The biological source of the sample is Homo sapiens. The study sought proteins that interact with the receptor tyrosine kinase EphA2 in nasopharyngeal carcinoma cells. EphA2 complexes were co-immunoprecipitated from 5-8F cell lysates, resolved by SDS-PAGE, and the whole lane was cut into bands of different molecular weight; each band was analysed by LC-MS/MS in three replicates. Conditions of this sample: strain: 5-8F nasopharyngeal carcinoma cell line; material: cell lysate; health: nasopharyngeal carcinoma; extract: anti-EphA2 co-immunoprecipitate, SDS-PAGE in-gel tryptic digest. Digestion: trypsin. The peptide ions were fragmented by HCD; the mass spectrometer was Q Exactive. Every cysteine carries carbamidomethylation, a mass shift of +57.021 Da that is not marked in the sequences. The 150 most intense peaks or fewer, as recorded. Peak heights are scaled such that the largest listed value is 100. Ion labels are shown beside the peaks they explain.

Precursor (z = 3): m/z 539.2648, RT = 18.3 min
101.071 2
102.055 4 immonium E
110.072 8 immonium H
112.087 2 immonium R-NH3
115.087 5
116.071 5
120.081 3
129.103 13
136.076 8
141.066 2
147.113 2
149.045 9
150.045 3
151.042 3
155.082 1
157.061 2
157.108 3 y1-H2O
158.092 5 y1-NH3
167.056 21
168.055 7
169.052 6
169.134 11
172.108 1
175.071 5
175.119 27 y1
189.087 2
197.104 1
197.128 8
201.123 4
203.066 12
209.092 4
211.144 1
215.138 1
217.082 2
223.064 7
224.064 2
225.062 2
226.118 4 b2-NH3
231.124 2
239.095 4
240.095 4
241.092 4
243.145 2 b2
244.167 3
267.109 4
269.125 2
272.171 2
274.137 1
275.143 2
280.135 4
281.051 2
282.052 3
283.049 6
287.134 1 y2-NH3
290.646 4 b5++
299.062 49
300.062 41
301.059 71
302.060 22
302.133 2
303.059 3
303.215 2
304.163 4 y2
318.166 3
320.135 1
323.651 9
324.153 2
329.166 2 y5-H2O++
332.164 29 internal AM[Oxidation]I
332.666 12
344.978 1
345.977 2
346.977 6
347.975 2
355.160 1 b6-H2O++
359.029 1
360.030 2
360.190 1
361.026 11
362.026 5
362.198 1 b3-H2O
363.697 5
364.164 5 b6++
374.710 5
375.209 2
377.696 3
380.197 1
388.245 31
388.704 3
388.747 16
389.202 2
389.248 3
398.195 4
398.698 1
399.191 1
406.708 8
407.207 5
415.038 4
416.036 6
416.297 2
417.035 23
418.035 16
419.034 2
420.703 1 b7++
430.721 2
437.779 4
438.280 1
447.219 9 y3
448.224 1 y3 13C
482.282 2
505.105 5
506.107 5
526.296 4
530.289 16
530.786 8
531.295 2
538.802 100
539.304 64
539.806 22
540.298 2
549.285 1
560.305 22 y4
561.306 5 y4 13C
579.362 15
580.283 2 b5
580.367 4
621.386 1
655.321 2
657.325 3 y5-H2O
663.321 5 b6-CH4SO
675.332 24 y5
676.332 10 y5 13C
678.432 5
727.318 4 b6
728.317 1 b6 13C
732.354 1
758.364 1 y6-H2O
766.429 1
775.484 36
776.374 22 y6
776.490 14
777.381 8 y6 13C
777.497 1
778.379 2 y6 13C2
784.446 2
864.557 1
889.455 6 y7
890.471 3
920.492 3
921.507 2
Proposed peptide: NKHEAM[Oxidation]ITDLE[Methyl]ER - moderate, 80%; or NKHEAM[Oxidation]ITDLEE[Methyl]R - very low, 5%
Source protein: Myosin-9 (MYH9, P35579) | Position in protein: 1023-1035